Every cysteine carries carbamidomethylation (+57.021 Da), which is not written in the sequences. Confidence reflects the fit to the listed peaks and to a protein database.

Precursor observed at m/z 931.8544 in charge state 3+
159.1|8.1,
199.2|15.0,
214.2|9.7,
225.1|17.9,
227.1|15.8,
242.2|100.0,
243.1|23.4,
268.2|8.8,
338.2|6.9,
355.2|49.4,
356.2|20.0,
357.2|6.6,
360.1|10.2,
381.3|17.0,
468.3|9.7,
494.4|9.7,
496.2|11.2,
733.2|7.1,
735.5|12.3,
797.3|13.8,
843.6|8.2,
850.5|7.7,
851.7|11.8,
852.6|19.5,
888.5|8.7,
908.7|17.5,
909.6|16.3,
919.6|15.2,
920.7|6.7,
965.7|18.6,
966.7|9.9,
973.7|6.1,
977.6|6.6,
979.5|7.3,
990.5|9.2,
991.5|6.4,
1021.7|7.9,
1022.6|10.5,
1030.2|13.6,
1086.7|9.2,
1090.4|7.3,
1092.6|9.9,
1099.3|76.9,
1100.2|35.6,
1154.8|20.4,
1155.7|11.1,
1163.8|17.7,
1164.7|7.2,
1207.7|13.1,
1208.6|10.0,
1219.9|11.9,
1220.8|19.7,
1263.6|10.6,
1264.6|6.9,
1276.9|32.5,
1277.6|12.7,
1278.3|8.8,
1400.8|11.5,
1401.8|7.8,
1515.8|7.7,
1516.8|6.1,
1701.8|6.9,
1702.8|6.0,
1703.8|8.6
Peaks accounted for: y2 268.2 | y3 381.3 | y4 494.4 | y6 735.5 | y7 850.5 | y8 979.5 | y10 1207.7 | y12 1400.8 | y13 1515.8 | y15^2+ 919.6 | y18^2+ 1099.3 | y18^3+ 733.2 | y19^2+ 1163.8 | y21^2+ 1276.9 | b2 242.2 | b3 355.2 | b4 468.3 | b17^2+ 1030.2 | b18^2+ 1086.7 | b21^2+ 1263.6 | y19-18^2+ 1154.8 | b2-17 225.1 | b3-17 338.2 | a2 214.2 | y9 or b9 1092.6 | immonium W 159.1 | y10 isotope 1208.6 | y12 isotope 1401.8 | y13 isotope 1516.8
Best hit: LQLLEPFDK[Label:13C(6)15N(2)]WDGK[Label:13C(6)15N(2)]DLEDLQILIK[Label:13C(6)15N(2)] - 99%
Modified residues: a heavy SILAC label on K9, a heavy SILAC label on K13 and a heavy SILAC label on K23; Theoretical neutral mass: 2792.5426 Da; Precursor mass error: -0.5 ppm; Share of listed intensity explained: 56%; Protein match: Aconitate hydratase, mitochondrial (ACO2, Q99798); Protein positions: 565-587; Species: Homo sapiens; Order not shown by the fragments: L1-Q2, P6-D8, K9-W10, G12-K13, D14-L15, I22-K23

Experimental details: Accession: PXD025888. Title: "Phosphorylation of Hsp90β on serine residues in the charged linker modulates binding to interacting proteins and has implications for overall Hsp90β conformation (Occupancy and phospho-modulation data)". The specimen is from Homo sapiens. Spectrometer: Orbitrap Fusion. Fragment m/z values are accurate only to about 0.5.